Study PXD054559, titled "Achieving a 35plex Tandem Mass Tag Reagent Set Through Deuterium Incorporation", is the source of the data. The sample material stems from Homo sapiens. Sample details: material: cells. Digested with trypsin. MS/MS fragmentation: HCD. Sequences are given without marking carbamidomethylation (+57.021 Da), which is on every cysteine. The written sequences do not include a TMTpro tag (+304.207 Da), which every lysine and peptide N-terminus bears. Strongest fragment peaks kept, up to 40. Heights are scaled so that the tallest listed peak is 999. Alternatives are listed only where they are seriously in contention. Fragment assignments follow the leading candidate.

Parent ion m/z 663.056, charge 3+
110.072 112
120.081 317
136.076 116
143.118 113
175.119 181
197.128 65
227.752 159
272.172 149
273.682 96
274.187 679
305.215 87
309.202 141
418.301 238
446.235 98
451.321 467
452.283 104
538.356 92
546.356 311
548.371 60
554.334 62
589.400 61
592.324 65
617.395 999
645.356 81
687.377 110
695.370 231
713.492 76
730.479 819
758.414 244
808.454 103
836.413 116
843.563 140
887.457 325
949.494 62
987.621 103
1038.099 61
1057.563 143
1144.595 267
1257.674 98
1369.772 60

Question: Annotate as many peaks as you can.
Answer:
- y1, 175.119
- y2, 274.187
- whole tag, 305.215
- b1, 418.301
- y4, 446.235
- b2, 546.356
- a3, 589.400
- b3, 617.395
- y6, 687.377
- b4, 730.479
- y7, 758.414
- b5, 843.563
- y8, 887.457
- b7, 987.621
- y10, 1057.563
- y11, 1144.595
- y12, 1257.674

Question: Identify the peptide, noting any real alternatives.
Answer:
* IQALISGIEAQLGDVR: very high, 99%

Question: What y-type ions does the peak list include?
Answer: y1, y2, y4, y6, y7, y8, y10, y11 and y12.

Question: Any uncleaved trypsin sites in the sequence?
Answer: Count: 0.